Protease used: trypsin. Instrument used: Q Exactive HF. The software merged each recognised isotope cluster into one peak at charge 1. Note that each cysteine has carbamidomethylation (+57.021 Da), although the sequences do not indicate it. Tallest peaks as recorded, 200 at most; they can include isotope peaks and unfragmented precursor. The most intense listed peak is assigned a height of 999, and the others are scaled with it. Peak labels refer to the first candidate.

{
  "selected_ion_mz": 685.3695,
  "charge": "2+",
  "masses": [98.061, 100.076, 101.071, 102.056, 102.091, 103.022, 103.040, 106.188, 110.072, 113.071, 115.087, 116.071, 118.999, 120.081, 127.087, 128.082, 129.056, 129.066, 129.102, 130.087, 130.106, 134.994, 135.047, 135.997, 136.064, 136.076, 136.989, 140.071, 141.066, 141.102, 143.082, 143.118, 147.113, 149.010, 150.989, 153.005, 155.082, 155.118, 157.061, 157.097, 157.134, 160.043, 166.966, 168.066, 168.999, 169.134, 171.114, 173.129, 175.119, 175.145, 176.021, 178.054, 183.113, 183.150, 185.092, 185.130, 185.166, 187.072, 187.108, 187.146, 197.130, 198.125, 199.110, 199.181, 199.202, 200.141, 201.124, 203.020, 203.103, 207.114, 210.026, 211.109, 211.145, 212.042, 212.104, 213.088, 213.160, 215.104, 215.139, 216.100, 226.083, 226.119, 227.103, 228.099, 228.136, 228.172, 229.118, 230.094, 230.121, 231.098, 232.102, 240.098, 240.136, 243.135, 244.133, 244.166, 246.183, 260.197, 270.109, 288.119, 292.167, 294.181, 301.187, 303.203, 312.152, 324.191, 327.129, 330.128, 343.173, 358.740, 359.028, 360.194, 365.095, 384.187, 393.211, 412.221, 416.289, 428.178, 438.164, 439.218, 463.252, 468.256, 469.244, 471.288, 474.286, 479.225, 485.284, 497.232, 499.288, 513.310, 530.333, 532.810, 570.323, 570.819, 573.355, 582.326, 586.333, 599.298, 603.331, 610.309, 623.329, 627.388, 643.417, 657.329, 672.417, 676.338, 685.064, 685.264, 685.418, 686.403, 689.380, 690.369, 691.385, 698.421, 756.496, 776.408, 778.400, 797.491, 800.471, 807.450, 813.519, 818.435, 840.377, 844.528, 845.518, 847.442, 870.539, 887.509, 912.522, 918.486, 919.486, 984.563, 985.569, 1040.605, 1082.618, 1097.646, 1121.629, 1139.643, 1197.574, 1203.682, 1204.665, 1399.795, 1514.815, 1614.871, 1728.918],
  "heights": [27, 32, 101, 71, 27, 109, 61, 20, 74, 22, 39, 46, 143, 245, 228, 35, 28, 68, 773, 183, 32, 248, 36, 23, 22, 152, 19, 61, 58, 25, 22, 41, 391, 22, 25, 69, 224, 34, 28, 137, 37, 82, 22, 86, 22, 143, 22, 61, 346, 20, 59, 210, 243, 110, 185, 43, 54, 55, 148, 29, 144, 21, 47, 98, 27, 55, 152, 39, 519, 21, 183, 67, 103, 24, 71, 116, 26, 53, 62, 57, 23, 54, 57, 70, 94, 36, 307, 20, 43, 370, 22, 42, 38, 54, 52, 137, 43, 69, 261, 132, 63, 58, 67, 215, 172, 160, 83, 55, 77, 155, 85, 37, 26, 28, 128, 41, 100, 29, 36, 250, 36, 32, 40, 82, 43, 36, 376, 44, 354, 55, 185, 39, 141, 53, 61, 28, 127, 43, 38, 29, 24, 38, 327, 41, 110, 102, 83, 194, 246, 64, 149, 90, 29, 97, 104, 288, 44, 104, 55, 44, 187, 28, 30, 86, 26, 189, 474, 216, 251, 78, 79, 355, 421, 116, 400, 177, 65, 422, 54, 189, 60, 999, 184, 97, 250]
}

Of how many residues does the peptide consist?
Peptide length = 14 residues.

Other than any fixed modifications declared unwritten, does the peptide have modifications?
Nope.

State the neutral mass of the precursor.
1368.724 Da, obtained as 2 × (m/z − 1.00728).

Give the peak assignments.
102.056 (imm E), 129.102 (y1-H2O), 130.087 (y1-NH3), 130.106 (y1-H2O isotope), 147.113 (y1), 203.103 (a2), 213.088 (b2-H2O), 228.136 (internal GGL), 228.172 (y2-H2O), 231.098 (b2), 232.102 (b2 isotope), 246.183 (y2), 270.109 (b3-H2O), 288.119 (b3), 303.203 (y3), 327.129 (internal GPDG), 416.289 (y4), 513.310 (y5-NH3), 530.333 (y5), 532.810 (y11-H2O++), 570.323 (y12++), 643.417 (y6), 756.496 (y7), 813.519 (y8), 870.539 (y9), 985.569 (y10), 1082.618 (y11), 1121.629 (y12-H2O), 1139.643 (y12)

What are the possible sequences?
TEGPDGGLLNLGVK [almost certain]

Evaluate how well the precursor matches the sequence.
m/z calculated: 685.3697. Resulting error: -0.3 ppm.